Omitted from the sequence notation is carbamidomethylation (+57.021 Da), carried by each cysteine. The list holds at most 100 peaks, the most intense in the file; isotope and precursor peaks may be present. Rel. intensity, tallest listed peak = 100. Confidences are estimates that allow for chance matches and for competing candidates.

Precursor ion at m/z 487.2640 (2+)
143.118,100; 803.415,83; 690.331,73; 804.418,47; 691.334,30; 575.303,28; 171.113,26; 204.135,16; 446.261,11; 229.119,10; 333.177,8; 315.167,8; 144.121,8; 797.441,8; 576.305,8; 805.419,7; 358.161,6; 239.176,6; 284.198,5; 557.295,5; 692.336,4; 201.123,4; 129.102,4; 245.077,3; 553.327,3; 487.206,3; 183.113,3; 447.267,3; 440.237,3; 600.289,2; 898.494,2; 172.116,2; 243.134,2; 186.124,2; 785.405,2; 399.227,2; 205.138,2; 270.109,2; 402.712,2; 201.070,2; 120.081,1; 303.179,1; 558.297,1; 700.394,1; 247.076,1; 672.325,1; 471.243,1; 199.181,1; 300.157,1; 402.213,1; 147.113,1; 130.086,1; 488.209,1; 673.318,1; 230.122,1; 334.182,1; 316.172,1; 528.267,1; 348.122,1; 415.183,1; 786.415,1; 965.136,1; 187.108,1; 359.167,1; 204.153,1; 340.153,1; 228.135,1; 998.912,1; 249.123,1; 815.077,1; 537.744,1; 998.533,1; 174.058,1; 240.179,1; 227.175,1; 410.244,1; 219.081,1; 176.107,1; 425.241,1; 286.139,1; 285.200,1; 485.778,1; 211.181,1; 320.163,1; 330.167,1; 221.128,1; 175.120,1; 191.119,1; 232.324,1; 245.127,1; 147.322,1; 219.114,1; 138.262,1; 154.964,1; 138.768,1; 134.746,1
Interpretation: GIIDELQ(deam)GK
Conf.: 99%
Mods: deamidation on Q7
Molecular formula: C42H72N10O16
Bonds covered: 7 of 8
Source protein: Folliculin (FLCN, Q8NFG4)
Taxon: Homo sapiens
Residues the ladder does not order: G1-I2
Annotation: y1-H2O = 129.102, y1-NH3 = 130.086, a2 = 143.118, a2 13C = 144.121, y1 = 147.113, b2 = 171.113, b2 13C = 172.116, y2-H2O = 186.124, y2-NH3 = 187.108, int II-CO = 199.181, int ID-CO = 201.123, y2 = 204.135, y2 13C = 205.138, int II = 227.175, int ID = 229.119, int ID 13C = 230.122, int EL = 243.134, int DE = 245.077, b3 = 284.198, b3 13C = 285.200, int LQ(deam)G = 300.157, y3-H2O = 315.167, y3-H2O 13C = 316.172, y3 = 333.177, y3 13C = 334.182, int IDE-H2O = 340.153, int IDE = 358.161, int IDE 13C = 359.167, b4 = 399.227, y7²⁺ = 402.213, y4 = 446.261, y4 13C = 447.267, int IIDE = 471.243, int DELQ(deam) = 487.206, int DELQ(deam) 13C = 488.209, b5 = 528.267, y5-H2O = 557.295, y5-H2O 13C = 558.297, y5 = 575.303, y5 13C = 576.305, y6-H2O = 672.325, y6 = 690.331, y6 13C = 691.334, y6 13C2 = 692.336, y7-H2O = 785.405, y7-H2O 13C = 786.415, y7 = 803.415, y7 13C = 804.418, y7 13C2 = 805.419, y8-H2O = 898.494

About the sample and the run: This sample is of Homo sapiens origin. Digestion was done with trypsin. These are HCD spectra.